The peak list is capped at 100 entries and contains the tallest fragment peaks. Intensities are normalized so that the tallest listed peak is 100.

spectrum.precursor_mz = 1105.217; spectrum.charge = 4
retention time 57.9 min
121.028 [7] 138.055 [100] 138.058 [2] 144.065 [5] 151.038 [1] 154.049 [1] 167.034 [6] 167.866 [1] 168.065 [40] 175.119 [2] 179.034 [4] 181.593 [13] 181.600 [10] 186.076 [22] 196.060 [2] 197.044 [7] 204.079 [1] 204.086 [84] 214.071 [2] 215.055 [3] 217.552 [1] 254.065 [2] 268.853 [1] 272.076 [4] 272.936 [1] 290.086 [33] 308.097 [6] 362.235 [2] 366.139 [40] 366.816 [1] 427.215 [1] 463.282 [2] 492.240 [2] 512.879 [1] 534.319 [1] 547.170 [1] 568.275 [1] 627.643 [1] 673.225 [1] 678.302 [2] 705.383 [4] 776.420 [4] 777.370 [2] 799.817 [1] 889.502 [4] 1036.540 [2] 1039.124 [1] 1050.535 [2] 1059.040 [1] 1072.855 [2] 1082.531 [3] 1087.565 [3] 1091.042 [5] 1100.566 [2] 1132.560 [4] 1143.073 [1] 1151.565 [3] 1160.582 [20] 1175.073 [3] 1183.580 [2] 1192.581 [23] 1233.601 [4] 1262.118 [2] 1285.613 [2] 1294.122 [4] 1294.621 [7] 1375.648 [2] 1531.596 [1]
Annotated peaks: y1 at 175.119 | b1 at 362.235 | b2 at 463.282 | b3 at 534.319 | b5 at 705.383 | b6 at 776.420 | b7 at 889.502 | b8 at 1036.540 | b9 at 1151.565 | b9-CH4SO at 1087.565 | oxonium HexNAc fragment at 138.055 | oxonium HexNAc fragment at 144.065 | oxonium HexNAc-2H2O at 168.065 | oxonium HexNAc-H2O at 186.076 | oxonium HexNAc at 204.086 | oxonium NeuGc-H2O at 290.086 | oxonium NeuGc at 308.097 | oxonium HexHexNAc at 366.139 | Y0++ at 1091.042 | Y1++ at 1192.581 | Y2++ at 1294.122 | Y2++ M+1 at 1294.621
Candidate: (tmtpro)-GTAGNALM(ox)DGASQLVGEN(HexNAc4Hex5NeuGc2)R
Posterior probability: 90%
Could also be: none found
Chemical formula: C166[13C]7H286N32[15N]2O96S
Explained intensity: 74%
Bond coverage: 9 of 18
From protein: Fibrinogen beta chain (Fgb, Q8K0E8)
Residues whose order the peaks leave open: G4-N5, G10-N18

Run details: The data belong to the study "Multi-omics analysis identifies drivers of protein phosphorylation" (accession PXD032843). The sample under study is from Mus musculus. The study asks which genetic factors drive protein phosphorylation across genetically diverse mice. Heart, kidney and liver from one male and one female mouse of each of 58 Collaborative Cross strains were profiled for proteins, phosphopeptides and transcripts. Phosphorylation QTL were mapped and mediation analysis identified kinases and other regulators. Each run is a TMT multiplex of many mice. Recorded for this sample: strain: Collaborative Cross strains (mixed in multiplex); material: heart; treatment: fasted 6 hours; extract: Fe-NTA phosphopeptide enrichment; multiplexed samples: male and female mice of 58 Collaborative Cross strains plus pooled reference. Digestion protease: trypsin. Ions fragmented via HCD.